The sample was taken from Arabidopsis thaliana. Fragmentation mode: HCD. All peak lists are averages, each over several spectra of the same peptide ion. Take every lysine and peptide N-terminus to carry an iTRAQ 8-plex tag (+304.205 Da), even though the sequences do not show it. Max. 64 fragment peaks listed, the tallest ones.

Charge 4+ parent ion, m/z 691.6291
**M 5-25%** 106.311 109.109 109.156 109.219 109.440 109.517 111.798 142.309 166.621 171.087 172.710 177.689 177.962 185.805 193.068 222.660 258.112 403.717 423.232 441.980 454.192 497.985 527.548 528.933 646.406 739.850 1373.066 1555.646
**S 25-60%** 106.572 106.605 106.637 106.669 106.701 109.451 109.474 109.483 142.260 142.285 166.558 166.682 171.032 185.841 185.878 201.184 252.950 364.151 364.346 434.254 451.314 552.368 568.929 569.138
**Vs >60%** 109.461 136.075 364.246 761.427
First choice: ELVDVEQYLMSGTLSEITK
Confidence in the match: 0.90
Modified residues: only the fixed ones; Formula: C108[13C]14H203N27[15N]2O40S; Calculated monoisotopic mass: 2762.4873 Da; Source protein: Carbamoyl phosphate synthase arginine-specific large chain, chloroplastic (CARB, Q42601); Residues: 559-577; Protein's organism: Arabidopsis thaliana
Peaks accounted for: [(136.075, "imm. Y"), (434.254, "b1"), (451.314, "y1"), (552.368, "y2"), (646.406, "b3"), (761.427, "b4")]